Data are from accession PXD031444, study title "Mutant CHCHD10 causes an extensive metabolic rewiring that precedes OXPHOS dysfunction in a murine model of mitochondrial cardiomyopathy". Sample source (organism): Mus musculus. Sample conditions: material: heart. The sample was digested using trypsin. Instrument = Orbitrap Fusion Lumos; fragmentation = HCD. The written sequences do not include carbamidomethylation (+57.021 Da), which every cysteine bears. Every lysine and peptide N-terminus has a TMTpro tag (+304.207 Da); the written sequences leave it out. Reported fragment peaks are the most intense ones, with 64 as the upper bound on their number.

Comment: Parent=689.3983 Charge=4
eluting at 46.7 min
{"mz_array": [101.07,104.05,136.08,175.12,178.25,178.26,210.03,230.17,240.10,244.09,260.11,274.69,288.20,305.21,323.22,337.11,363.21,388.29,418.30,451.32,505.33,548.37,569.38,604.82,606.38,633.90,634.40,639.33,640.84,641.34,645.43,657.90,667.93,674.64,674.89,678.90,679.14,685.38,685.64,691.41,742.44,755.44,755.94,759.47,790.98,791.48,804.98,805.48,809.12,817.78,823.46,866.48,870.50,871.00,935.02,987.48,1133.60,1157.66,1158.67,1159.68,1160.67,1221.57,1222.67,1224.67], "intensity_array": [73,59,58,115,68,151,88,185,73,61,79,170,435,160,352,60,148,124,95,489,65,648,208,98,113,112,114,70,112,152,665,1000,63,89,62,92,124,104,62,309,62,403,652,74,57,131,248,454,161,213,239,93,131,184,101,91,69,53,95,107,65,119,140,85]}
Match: TVTVKEDQVMQQNPPK
Confidence: near certain, 99%
Modifications: only the fixed ones; Calculated mass: 2753.5567 Da; Precursor error: +2.7 ppm; Backbone bonds with an ion: 12 of 15; Protein: Myosin-7 (Myh7, Q91Z83); Residues: 68-83; Species: Mus musculus
Ion assignments: {"imm. Q": 101.07, "imm. M": 104.05, "y2^2": 274.69, "whole tag": 305.21, "y3^2": 323.22, "y1": 451.32, "b2": 505.33, "y2": 548.37, "b5^2": 569.38, "b3": 606.38, "b6^2": 633.90, "b6^2 iso1": 634.40, "y3": 645.43, "b7^2": 691.41, "y4-17": 742.44, "b8^2": 755.44, "b8^2 iso1": 755.94, "y4": 759.47, "b9^2": 804.98, "b9^2 iso1": 805.48, "b10^2": 870.50, "b10^2 iso1": 871.00}